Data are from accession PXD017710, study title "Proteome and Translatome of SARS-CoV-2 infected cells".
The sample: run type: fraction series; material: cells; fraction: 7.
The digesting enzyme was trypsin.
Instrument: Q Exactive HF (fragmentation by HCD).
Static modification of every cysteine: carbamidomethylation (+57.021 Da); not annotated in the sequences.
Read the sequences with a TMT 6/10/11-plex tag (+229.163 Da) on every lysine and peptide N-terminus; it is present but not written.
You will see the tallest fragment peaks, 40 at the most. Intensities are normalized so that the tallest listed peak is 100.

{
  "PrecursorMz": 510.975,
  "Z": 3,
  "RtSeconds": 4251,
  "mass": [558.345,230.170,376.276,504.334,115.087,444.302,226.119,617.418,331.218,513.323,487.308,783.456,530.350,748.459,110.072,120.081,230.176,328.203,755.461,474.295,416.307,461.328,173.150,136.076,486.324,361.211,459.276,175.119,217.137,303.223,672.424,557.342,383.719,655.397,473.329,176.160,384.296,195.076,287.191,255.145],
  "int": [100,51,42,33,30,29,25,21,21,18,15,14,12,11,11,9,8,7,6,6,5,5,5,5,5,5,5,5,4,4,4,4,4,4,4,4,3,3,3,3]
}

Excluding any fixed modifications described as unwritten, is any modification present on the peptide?
No.

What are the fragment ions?
376.276 -> y1 +K | 504.334 -> y2 +Q | 617.418 -> y3 +L | 748.459 -> y4 +M | 331.218 -> b1 +T | 444.302 -> b2 +L | 558.345 -> b3 +N | 655.397 -> b4 +P | 783.456 -> b5 +Q | 486.324 -> y2-H2O | 487.308 -> y2-NH3 | 303.223 -> a1 | 416.307 -> a2 | 530.350 -> a3 | 755.461 -> a5 | 226.119 -> internal-PQ | 230.170 -> cleaved tag

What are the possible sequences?
* TLNPQMLQK	0.99

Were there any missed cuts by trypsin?
No.